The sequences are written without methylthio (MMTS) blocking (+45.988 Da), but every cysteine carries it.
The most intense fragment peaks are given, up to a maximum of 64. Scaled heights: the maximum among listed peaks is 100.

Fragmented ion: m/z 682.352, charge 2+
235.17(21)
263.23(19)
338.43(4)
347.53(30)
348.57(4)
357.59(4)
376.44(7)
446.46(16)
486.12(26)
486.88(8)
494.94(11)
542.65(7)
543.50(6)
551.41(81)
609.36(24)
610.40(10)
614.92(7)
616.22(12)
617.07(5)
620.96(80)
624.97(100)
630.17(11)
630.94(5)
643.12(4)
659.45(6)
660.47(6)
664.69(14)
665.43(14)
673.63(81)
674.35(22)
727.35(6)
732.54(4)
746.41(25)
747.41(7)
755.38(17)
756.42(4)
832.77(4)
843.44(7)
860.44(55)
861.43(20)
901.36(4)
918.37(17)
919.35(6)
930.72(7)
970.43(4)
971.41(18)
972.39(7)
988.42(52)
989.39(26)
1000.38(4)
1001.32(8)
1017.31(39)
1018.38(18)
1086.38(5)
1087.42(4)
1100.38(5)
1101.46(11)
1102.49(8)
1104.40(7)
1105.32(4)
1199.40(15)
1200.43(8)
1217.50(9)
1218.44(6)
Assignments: 235.17 is a2, 263.23 is b2, 446.46 is y4, 486.12 is b4-18, 494.94 is y8^2, 551.41 is y9^2, 609.36 is y5, 610.40 is y5 M+1, 624.97 is y10^2, 673.63 is precursor-18^2, 727.35 is a6, 746.41 is y6, 747.41 is y6 M+1, 755.38 is b6, 756.42 is b6 M+1, 843.44 is y7-17, 860.44 is y7, 861.43 is y7 M+1, 901.36 is b7-17, 918.37 is b7, 919.35 is b7 M+1, 970.43 is y8-18, 971.41 is y8-17, 972.39 is y8-17 M+1, 988.42 is y8, 989.39 is y8 M+1, 1000.38 is b8-17, 1017.31 is b8, 1018.38 is b8 M+1, 1086.38 is b9-18, 1101.46 is y9, 1102.49 is y9 M+1, 1104.40 is b9, 1105.32 is b9 M+1, 1217.50 is b10, 1218.44 is b10 M+1
Proposed peptide: DFIQNHYVSLK
Match probability: 99%
Next best: none
Cleavages seen: 10 of 10; Protein match: NADH dehydrogenase [ubiquinone] 1 alpha subcomplex subunit 2 (BEMITA_LOCUS5218, A0A9P0A490); Position in protein: 31-41; Species: Bemisia tabaci

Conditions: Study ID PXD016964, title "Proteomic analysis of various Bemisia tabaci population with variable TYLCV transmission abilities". The biological source of the sample is Bemisia tabaci. Adults ground in liquid nitrogen, TCA-acetone precipitation, urea solubilisation, DTT reduction, MMTS blocking, trypsin digestion, SPE desalting; nanoLC C18 on LTQ Orbitrap Velos, top-10 DDA, triplicate injections with blanks. The sample: material: whole adult insects; medium: cotton seedlings. The protein sample was treated with trypsin for digestion. Mass spectrometer used: LTQ Orbitrap Velos. The fragment scans are low resolution (about ±0.5 m/z).